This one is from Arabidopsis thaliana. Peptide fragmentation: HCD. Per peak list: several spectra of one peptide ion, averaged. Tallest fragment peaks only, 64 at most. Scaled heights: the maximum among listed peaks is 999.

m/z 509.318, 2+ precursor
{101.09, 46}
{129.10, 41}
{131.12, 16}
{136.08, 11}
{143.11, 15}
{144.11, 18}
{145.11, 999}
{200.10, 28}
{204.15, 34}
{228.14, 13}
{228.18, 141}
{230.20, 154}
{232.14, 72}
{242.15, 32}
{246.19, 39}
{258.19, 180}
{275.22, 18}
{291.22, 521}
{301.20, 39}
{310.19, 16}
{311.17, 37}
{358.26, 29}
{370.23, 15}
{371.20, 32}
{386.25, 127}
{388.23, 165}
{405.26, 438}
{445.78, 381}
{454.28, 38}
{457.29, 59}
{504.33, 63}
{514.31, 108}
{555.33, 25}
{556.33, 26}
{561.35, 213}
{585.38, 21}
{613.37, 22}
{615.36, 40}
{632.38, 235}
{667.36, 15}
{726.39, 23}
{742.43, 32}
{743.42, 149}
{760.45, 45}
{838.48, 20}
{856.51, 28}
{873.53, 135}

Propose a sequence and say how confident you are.
(itraq4)-LQAGVNK(itraq4) (prob. 99%)

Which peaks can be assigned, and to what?
* 145.11 = intact tag
* 291.22 = y1
* 405.26 = y2
* 632.38 = y5
* 561.35 = y4
* 258.19 = b1
* 388.23 = y2-NH3
* 230.20 = a1
* 743.42 = y6-NH3
* 386.25 = b2
* 514.31 = b4
* 504.33 = y3
* 457.29 = b3
* 760.45 = y6
* 615.36 = y5-NH3
* 358.26 = a2
* 200.10 = internal QA
* 613.37 = b5
* 585.38 = a5
* 228.14 = internal AGV